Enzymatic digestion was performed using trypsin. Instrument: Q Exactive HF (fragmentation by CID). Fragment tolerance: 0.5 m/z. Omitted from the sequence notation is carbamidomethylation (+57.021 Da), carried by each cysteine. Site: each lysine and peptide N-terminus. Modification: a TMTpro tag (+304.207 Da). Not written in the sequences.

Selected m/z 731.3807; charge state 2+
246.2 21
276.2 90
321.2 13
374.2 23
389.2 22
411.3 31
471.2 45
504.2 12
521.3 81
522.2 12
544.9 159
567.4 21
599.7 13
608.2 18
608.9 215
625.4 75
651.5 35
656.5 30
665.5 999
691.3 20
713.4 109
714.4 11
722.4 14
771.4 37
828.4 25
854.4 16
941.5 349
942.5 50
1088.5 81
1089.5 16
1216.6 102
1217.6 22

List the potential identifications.
STDYGIFQIN - 0.99

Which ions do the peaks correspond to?
- y(2), 246.2
- y(3), 374.2
- y(4)-NH3, 504.2
- y(4), 521.3
- y(4) M+1, 522.2
- b(4), 771.4
- b(5), 828.4
- y(7), 854.4
- b(6), 941.5
- b(6) M+1, 942.5
- b(7), 1088.5
- b(7) M+1, 1089.5
- b(8), 1216.6
- b(8) M+1, 1217.6